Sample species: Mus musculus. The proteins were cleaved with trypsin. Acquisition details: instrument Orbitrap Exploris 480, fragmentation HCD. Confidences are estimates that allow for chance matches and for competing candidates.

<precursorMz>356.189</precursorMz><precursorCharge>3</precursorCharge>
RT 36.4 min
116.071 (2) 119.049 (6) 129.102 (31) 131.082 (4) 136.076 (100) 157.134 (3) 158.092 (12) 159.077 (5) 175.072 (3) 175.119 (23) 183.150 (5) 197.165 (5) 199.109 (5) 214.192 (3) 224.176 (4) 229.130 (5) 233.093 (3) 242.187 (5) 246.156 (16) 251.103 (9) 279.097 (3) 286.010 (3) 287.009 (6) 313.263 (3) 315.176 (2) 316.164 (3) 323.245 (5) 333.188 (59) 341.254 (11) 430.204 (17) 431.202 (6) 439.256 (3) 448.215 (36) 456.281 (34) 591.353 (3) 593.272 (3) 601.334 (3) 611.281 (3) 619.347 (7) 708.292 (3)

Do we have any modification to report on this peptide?
Nope.

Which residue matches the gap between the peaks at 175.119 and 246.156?
The step is 71.037; alanine (A) has residue mass 71.037 and matches it.

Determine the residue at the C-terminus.
Arginine [R].

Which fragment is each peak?
imm. Y 136.08
y3 333.19
y4 448.22
b4 456.28
y1 175.12
y4-H2O 430.20
y2 246.16
y1-NH3 158.09
b3 341.25
int(DY-CO) 251.10
b5 619.35
b3-H2O 323.25
y2-NH3 229.13
b2 242.19
int(SA) 159.08
b2-H2O 224.18
int(SA-CO) 131.08
y5-H2O 593.27
int(DY) 279.10
b4-NH3 439.26
a2 214.19
b5-H2O 601.33
y3-NH3 316.16
a5 591.35
y5 611.28
y6-H2O 708.29
a3 313.26
y3-H2O 315.18

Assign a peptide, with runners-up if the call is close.
KLVDYDSAR (0.99)